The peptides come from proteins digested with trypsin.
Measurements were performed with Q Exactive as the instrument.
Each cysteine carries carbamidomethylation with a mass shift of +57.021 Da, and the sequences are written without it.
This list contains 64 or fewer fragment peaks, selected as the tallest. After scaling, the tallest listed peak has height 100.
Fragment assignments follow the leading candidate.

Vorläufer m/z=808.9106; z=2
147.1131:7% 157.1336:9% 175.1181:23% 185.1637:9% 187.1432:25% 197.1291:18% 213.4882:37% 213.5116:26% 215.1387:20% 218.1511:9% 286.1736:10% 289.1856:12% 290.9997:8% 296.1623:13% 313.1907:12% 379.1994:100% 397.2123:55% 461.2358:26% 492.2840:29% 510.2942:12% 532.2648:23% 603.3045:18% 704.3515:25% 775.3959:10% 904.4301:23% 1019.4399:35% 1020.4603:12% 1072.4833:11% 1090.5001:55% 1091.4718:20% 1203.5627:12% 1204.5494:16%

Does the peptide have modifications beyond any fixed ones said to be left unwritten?
Yes. To report: deamidation on Q8.

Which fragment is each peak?
379.1994	y9-H2O²⁺
1090.5001	y12
397.2123	b4-NH3
461.2358	y5
187.1432	int(LT-CO)
704.3515	y8
532.2648	y6
904.4301	y10
215.1387	int(LT)
197.1291	int(LT-H2O)
603.3045	y7
296.1623	b3-NH3
510.2942	b5-NH3
1203.5627	y13
289.1856	y3
313.1907	b3
1072.4833	y12-H2O
775.3959	y9
286.1736	int(ALT)
218.1511	y2
147.1131	y1

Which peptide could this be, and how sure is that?
QALTLADQ[+0.9840]ATAAGDAAK 0.99

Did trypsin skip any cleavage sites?
Missed cleavages: none.

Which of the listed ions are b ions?
b3.